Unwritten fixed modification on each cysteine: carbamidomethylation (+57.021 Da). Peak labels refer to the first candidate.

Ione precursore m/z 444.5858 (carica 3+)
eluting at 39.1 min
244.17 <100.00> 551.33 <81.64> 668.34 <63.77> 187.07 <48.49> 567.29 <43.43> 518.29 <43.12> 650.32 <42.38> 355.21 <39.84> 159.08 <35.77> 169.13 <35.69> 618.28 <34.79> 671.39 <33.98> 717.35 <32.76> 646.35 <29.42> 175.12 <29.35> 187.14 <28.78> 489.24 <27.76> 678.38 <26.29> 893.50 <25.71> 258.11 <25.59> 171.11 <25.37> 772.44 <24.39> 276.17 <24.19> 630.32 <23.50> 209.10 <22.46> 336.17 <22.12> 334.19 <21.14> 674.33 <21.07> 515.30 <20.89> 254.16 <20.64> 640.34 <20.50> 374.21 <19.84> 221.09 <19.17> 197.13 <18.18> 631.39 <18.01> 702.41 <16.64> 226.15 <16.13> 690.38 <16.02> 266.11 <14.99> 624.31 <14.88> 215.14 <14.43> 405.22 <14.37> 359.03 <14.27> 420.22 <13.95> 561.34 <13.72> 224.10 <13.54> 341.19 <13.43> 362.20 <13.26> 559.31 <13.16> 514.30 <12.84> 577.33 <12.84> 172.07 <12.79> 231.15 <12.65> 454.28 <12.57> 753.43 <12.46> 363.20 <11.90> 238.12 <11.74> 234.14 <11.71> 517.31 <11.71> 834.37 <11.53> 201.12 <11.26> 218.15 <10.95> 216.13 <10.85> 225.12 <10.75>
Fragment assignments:
- y2-NH3, 201.12
- y2, 218.15
- b2, 254.16
- y5 2+, 276.17
- internal PVH, 334.19
- b3, 341.19
- y3, 355.21
- internal PVHA, 405.22
- y4, 454.28
- y5, 551.33
- b5, 567.29
- a6, 640.34
- b6-H2O, 650.32
- b6, 668.34
Possible sequences:
1) RPSPETIPVHAK (99%)
Modifications: none; Chemical formula: C59H98N18O17; Mass error: -0.1 ppm; Explained intensity: 27%; Neutral mass: 1330.736 Da
Further peaks fit a co-eluting peptide: AVNGVSKTTITSR (3+, m/z 445.25): b2 171.11, y1 175.12, y3 363.20, y5 577.33, y6 678.38, y8 893.50

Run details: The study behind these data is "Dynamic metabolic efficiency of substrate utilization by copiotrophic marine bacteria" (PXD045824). The study's record names Alteromonas macleodii and Ruegeria pomeroyi DSS-3. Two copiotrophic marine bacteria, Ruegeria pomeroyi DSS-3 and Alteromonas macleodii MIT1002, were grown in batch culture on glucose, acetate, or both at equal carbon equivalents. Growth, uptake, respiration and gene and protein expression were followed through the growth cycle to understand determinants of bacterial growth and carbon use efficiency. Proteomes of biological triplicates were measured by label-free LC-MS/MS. The sample: strain: DSS-3; material: cells; medium: glucose + acetate. The digesting enzyme was trypsin. Acquisition was done on Orbitrap Fusion.